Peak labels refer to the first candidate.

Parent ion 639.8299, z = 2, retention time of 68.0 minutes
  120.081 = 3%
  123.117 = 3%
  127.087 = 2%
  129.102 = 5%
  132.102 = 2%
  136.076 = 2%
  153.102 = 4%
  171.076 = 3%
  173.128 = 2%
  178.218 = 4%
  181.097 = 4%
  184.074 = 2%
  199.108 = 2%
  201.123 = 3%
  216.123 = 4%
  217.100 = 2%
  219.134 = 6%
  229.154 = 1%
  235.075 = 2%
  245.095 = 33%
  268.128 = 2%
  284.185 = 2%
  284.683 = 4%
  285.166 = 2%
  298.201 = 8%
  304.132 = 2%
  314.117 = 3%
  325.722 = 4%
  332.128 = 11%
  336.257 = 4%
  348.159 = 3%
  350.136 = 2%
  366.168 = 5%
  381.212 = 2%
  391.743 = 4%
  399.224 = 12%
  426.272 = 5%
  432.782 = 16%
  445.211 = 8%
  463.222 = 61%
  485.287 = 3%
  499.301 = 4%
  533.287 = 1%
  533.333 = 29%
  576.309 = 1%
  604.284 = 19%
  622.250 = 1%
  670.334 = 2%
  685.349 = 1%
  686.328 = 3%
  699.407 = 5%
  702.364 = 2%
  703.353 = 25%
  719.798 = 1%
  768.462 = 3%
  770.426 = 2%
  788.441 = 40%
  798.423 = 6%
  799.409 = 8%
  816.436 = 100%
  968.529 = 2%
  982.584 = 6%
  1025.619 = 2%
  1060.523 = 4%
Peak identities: 120.081: Imm-F, 132.102: y1, 201.123: y2-H2O, 217.100: internal PM(ox)-CO, 219.134: y2, 235.075: internal M(ox)S, 245.095: internal PM(ox), 285.166: b2, 314.117: internal PM(ox)S-H2O, 332.128: internal PM(ox)S, 348.159: y3-H2O, 366.168: y3, 399.224: y4-CH4SO, 445.211: y4-H2O, 463.222: y4, 576.309: y5, 604.284: b5, 686.328: b6-NH3, 703.353: b6, 788.441: a7, 798.423: b7-H2O, 799.409: b7-NH3, 816.436: b7, 1060.523: b9
Candidate sequences:
* QRFGDVIPM(ox)SL, 99%
Modified residues: oxidation on M9 | Formula: C56H91N15O17S | Mass error: +1.1 ppm | Explained intensity: 70% | Backbone bonds with an ion: 7 of 10 | Measured neutral mass: 1277.645 Da

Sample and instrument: This sample is of Homo sapiens origin. Sample conditions: extract: HLA-I bound peptides (immunoprecipitation). No digest: the peptides were measured without adding a protease. Instrument and fragmentation method: Orbitrap Fusion Lumos, HCD.